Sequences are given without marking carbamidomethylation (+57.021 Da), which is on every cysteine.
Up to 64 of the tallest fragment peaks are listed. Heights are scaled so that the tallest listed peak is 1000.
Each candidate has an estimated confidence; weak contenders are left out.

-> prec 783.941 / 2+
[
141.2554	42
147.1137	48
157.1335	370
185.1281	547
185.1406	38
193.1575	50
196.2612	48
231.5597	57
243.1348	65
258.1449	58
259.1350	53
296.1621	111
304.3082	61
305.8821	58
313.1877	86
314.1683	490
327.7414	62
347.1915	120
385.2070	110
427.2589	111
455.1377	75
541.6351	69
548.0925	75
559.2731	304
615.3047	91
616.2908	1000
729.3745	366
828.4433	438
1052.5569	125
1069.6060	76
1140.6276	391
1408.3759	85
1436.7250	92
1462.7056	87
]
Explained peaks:
ion	m/z
y1	147.11
a2	157.13
b2	185.13
LE internal	243.13
y2-H2O	258.14
b3-H2O	296.16
IAQ internal	313.19
b3	314.17
y3	347.19
b4	427.26
y5	559.27
y6	616.29
y7	729.37
y8	828.44
y10-NH3	1052.56
y10	1069.61
y11	1140.63
Call: ALEIAQIVLGPDAQ[Deamidated]K, probability 99%
Mods: deamidation on Q14
Molecular formula: C70H119N17O23
Calculated monoisotopic mass: 1565.8665 Da
Share of listed intensity explained: 80%
Backbone bonds with an ion: 10 of 14
Species: Homo sapiens
Order not shown by the fragments: A1-L2, Q6-I7, P11-D12, A13-Q14

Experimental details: Derived from Homo sapiens. Fragmentation mode: HCD.